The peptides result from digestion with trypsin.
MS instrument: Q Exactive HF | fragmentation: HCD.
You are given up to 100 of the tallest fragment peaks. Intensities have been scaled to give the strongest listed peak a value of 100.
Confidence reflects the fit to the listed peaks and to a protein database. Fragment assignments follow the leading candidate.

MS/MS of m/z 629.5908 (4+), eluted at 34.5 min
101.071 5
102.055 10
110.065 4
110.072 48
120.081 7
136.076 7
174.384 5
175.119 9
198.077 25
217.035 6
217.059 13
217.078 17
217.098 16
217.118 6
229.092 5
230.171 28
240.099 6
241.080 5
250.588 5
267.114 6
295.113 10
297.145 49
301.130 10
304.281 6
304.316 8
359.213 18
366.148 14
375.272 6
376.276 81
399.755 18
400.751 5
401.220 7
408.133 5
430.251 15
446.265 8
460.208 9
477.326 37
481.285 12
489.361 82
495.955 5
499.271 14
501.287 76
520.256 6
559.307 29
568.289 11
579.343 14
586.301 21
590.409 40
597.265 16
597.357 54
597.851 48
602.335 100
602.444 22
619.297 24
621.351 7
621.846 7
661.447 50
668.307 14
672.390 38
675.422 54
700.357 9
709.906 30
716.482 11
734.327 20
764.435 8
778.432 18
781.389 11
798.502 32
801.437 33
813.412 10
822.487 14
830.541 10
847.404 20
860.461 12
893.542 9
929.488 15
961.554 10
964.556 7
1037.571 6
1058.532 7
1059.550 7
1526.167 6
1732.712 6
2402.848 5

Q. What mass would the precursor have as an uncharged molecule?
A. 2514.334 Da, found by subtracting 1.00728 from the m/z and multiplying the difference by 4.

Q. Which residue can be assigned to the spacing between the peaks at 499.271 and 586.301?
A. Spacing 87.030 -> serine (S), residue mass 87.032.

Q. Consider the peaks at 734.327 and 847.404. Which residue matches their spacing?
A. The separation is 113.077, consistent with leucine or isoleucine (L/I) at residue mass 113.084.

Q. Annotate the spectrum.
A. 175.119 = y_1 +R, 619.297 = y_5, 734.327 = y_6 +D, 847.404 = y_7 +I, 860.461 = y_14²⁺, 499.271 = b_3 +(+229.16)-GPD, 586.301 = b_4 +S, 1037.571 = b_8, 597.357 = b_9²⁺ +R, 709.906 = b_11²⁺ +PQ, 778.432 = b_12²⁺ +H, 568.289 = b_4-H2O, 101.071 = Imm-Q, 110.072 = Imm-H, 230.171 = cleaved tag

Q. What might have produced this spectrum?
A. (+229.16)-GPDSPLLQRPQHLIDQGQMR, probability 99%

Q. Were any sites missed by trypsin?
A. Missed sites: 0.

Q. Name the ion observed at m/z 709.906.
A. At m/z 709.906 the ion is b_11²⁺, which denotes the first 11 residues (GPDSPLLQRPQ), charge 2+.

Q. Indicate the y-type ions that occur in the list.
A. y1, y5, y6, y7 and y14.